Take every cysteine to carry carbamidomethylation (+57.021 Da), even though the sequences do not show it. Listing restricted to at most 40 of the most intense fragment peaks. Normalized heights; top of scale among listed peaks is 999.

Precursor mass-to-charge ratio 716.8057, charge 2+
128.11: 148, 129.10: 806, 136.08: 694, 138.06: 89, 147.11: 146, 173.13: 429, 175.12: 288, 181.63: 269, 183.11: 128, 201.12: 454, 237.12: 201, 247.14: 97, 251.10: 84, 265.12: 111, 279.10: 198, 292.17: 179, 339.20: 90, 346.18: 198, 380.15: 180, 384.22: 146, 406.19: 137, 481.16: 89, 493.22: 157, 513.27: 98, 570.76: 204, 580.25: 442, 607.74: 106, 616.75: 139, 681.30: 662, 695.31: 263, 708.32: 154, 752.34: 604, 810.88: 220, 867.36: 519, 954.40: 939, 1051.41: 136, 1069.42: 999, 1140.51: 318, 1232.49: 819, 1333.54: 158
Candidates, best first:
  VTYDSDATSSACR	very high, 99%
Mods: only the fixed ones
Calculated mass: 1431.5936 Da
Precursor error: +2.2 ppm
Intensity explained: 73%
Protein: Leptin receptor gene-related protein (Leprot, G3HY61)
Organism: Cricetulus griseus
Peaks accounted for: y1 (175.12); y3 (406.19); y4 (493.22); y5 (580.25); y6 (681.30); y7 (752.34); y8 (867.36); y9 (954.40); y10 (1069.42); y11 (1232.49); y11++ (616.75); y12 (1333.54); b2 (201.12); y10-H2O (1051.41); y11-H2O++ (607.74); b2-H2O (183.11); b3-H2O (346.18); a2 (173.13); int. TY-CO (237.12); int. YD-CO (251.10); int. TY (265.12); int. YD (279.10); int. TYD (380.15); int. YDSD (481.16); imm. Y (136.08)

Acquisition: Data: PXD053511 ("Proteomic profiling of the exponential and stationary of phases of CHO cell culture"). Biological source: Cricetulus griseus. Recorded for this sample: strain: CHO-K1GS (non-antibody producing); material: cell pellet; medium: CD FortiCHO with 4 mM L-glutamine; treatment: cycloheximide before harvest; dose: 100 µg/ml for 5 min; time: 96 h (exponential phase). For digestion, trypsin was used. The mass spectrometer used was Orbitrap Eclipse, with HCD as the fragmentation method.